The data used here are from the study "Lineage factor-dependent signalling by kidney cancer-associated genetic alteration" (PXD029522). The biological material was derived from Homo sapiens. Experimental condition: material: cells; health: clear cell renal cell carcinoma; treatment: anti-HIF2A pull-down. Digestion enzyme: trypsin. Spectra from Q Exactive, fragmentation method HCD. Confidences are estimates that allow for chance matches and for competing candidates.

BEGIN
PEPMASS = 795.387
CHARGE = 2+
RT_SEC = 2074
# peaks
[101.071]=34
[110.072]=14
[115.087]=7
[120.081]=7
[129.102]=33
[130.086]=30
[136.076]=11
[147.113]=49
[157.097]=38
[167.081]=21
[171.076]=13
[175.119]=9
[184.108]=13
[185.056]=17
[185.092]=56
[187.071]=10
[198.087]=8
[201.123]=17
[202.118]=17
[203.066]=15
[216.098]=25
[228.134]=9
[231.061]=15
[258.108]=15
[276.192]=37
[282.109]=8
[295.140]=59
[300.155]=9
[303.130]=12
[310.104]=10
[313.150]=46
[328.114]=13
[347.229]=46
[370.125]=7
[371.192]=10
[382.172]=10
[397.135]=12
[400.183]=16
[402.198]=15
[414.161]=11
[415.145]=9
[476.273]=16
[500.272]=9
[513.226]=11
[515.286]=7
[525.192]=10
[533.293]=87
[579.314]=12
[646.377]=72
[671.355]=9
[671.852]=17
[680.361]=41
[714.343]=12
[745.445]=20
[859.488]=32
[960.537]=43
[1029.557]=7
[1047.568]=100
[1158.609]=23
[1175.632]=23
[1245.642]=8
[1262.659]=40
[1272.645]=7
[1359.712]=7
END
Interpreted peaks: no ion series assigned
Call: none found
Precursor neutral mass: 1588.759 Da